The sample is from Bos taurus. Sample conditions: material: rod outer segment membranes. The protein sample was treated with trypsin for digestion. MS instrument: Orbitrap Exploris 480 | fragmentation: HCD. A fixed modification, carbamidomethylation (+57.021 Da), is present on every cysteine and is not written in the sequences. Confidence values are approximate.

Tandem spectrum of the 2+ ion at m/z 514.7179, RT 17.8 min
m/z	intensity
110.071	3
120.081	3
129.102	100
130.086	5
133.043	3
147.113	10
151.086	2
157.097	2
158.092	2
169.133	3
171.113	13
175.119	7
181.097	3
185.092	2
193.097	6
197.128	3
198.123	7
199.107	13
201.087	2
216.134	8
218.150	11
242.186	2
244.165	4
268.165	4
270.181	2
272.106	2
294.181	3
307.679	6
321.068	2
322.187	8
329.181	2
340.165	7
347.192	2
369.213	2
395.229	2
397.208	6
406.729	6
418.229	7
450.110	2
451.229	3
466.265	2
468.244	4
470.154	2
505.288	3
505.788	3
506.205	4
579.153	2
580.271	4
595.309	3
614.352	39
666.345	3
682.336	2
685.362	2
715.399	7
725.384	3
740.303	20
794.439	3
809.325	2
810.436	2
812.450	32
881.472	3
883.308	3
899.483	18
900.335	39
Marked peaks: 120.081 [imm. F] | 133.043 [imm. C(cam)] | 158.092 [y1-NH3] | 175.119 [y1] | 272.106 [b2-NH3] | 322.187 [y2] | 451.229 [y3] | 506.205 [precursor-NH3 2+] | 580.271 [y4] | 740.303 [y5] | 883.308 [y6-NH3] | 900.335 [y6]
Proposed sequence: KCCEEFR
P(correct): 99%
Elemental formula: C41H65N13O14S2
Calculated mass: 1027.4215 Da
Precursor error: -0.3 ppm
Matched intensity: 20%
Bonds covered: 6 of 6
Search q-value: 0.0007
Protein: Guanine nucleotide-binding protein G(T) subunit gamma-T1 (GNGT1, P02698)
Organism: Bos taurus
Stretches of unproven order: none